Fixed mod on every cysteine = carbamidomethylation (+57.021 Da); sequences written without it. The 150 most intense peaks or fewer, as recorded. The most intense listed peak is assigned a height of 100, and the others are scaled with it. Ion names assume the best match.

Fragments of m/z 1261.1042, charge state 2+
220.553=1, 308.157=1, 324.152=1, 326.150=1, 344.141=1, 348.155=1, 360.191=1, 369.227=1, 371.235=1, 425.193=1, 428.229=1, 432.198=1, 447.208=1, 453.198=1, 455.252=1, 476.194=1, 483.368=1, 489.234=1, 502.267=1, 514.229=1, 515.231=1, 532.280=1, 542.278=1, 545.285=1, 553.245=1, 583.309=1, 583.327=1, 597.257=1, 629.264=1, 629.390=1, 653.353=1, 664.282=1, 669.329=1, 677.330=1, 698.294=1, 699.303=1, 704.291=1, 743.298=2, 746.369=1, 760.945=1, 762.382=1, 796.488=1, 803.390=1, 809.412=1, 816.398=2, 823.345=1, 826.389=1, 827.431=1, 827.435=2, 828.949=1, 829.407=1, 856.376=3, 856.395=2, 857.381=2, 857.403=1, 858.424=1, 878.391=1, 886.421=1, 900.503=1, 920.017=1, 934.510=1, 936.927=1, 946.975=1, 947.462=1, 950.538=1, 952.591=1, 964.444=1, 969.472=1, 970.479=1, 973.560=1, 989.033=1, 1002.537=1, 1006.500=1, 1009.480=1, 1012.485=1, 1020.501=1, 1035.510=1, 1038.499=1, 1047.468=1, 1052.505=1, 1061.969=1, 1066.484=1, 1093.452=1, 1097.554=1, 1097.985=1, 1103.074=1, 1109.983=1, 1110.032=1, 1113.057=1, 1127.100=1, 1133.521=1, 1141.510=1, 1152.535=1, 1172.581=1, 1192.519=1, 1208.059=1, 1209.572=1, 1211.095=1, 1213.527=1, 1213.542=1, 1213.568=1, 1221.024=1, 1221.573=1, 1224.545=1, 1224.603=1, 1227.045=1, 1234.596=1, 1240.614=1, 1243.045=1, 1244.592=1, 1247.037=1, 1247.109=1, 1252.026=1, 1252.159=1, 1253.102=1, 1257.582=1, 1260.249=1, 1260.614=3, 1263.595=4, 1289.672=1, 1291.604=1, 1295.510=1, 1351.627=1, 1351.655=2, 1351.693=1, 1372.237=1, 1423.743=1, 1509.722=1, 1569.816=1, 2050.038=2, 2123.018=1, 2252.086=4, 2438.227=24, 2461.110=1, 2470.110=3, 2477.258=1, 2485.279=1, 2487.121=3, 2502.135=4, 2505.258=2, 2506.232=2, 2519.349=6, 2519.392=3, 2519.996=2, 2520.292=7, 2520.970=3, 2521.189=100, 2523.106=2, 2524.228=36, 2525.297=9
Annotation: [(669.329, "y6"), (816.398, "y7"), (1351.655, "y11"), (946.975, "y16^2"), (2252.086, "y19"), (514.229, "b5"), (629.264, "b6"), (743.298, "b7"), (856.395, "b8"), (969.472, "b9"), (1152.535, "b20^2"), (1052.505, "y18-NH3^2"), (1038.499, "b10-H2O"), (2521.189, "p"), (857.403, "b8 isotope"), (970.479, "b9 isotope")]
Leading candidate: [Gln->pyro-Glu]-QSAMLDNLLSNPQFYFANEHAK, strong, 90%
PTMs: cyclisation to pyroglutamate on the N-terminus
Formula: C113H165N29O35S
Precursor error: +7.7 ppm
Explained intensity: 38%
Bond coverage: 10 of 21
Residues the ladder does not order: Q1-A3, M4-L5, S10-N11, P12-Y15, A17-H20, A21-K22

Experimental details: The sample analysed here came from Chryseobacterium nematophagum. The sample: material: culture supernatant (secreted proteins); time: overnight culture; extract: TCA precipitation. Proteolytic enzyme: trypsin. Instrument used: timsTOF HT.